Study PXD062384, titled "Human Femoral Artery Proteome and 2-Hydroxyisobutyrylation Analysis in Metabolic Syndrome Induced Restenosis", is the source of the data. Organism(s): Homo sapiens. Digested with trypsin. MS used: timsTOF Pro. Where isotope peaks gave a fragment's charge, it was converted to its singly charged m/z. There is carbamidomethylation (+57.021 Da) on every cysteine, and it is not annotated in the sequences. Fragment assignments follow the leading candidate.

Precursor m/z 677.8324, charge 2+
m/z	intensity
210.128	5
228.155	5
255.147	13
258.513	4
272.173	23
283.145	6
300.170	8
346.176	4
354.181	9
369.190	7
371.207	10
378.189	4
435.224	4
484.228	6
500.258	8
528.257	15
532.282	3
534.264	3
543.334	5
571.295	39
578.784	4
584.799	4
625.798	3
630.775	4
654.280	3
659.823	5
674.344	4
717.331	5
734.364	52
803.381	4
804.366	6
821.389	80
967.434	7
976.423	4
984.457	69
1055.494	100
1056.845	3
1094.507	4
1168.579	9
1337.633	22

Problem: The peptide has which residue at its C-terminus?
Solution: R, arginine.

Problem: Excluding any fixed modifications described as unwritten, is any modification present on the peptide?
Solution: Negative.

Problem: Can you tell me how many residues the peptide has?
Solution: The peptide has 11 residues.

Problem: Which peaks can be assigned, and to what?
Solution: a2 at 272.173; b2 at 300.170; b3 at 371.207; internal-LAYS at 435.224; y4 at 500.258; y9²⁺ at 528.257; b4 at 534.264; y5 at 571.295; y10²⁺ at 584.799; y6-NH3 at 717.331; y6 at 734.364; y7-H2O at 803.381; y7-NH3 at 804.366; y7 at 821.389; y8-NH3 at 967.434; y8 at 984.457; y9 at 1055.494; y10 at 1168.579

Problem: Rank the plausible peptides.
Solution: WLAYSYASTHR - almost certain, 99%

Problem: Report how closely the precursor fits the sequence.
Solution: The theoretical m/z is 677.8306, which gives an error of +2.7 ppm.

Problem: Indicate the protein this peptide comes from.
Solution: Inactive carboxypeptidase-like protein X2 (CPXM2, Q8N436), residues 550 to 560.

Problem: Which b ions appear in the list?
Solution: b2, b3 and b4.

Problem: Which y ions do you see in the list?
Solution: y4, y5, y6, y7, y8, y9 and y10.